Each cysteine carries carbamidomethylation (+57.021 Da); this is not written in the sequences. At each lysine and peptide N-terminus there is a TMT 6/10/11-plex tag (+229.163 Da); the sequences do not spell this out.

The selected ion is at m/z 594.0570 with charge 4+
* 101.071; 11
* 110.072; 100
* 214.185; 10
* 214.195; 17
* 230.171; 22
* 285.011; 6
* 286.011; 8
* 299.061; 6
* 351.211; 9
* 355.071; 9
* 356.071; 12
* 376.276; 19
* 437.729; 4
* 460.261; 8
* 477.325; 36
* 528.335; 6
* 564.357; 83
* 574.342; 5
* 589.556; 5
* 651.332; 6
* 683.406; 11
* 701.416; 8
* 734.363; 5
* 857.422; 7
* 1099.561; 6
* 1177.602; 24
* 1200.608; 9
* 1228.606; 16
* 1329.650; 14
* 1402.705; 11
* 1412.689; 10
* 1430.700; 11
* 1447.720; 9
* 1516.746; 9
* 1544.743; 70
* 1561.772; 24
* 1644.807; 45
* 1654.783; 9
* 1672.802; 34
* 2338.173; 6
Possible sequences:
1) TEEERPQETTNQHSTK (confidence 99%)
PTMs: only the fixed ones
Share of listed intensity explained: 79%
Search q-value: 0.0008
Taxon: Homo sapiens
Precursor neutral mass: 2372.199 Da
Assignments:
101.071 Q immonium
110.072 H immonium
230.171 cleaved tag
351.211 y4 2+
376.276 y1
437.729 b5 2+
460.261 b2
477.325 y2
564.357 y3
589.556 precursor-H2O 4+
683.406 y4-H2O
701.416 y4
857.422 b5-NH3
1099.561 b7
1200.608 a8
1228.606 b8
1329.650 b9
1402.705 y10
1412.689 b10-H2O
1430.700 b10
1516.746 a11
1544.743 b11
1644.807 a12
1654.783 b12-H2O
1672.802 b12

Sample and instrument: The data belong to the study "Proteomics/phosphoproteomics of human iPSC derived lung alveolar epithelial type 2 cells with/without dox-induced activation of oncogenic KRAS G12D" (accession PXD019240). The sample material stems from Homo sapiens. Experimental condition: strain: iPSC line with NKX2-1 GFP and SFTPC tdTomato reporters; material: iPSC-derived alveolar epithelial type 2 cells; genotype: doxycycline-inducible KRAS G12D in AAVS1; extract: whole proteome; tmt mix: doxycycline vs vehicle. The protein sample was treated with trypsin for digestion. Which instrument? Q Exactive HF-X. Processing: isotope clusters collapsed and converted to charge 1; other peaks left as measured.